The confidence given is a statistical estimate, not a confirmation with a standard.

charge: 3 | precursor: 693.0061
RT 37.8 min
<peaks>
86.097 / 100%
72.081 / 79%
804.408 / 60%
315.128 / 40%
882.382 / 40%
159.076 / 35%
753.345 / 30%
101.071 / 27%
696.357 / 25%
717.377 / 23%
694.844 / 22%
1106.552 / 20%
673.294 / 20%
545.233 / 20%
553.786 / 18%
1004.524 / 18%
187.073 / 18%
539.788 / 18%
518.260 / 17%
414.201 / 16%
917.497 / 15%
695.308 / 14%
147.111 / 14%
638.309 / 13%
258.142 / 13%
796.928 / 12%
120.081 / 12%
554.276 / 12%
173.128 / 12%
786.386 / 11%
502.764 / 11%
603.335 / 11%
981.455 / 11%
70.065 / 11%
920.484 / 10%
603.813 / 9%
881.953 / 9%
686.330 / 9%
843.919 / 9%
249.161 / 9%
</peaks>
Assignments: 147.111 = y1 | 603.335 = y5 | 717.377 = y6 | 804.408 = y7 | 917.497 = y8 | 1004.524 = y9 | 502.764 = y9++ | 881.953 = y16++ | 187.073 = b2 | 315.128 = b3 | 414.201 = b4 | 545.233 = b5 | 673.294 = b6 | 786.386 = b7 | 159.076 = a2 | 72.081 = imm(V) | 86.097 = imm(L/I) | 101.071 = imm(Q)
Peptide call: GEQVMQIASESISNDDLLK (secure, 99%)
Mods: none; Elemental formula: C86H145N23O34S; Monoisotopic mass: 2076.0045 Da; Bond coverage: 12 of 18; Observed mass: 2075.996 Da; Order not shown by the fragments: G1-E2, A8-E10, D15-L18

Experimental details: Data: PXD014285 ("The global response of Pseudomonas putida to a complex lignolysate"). Sample origin: Pseudomonas putida KT2440. Conditions of this sample: strain: KT2440; material: cell pellet; time: 10 hours. Enzyme: trypsin. MS/MS acquired on 6550 iFunnel Q-TOF LC/MS.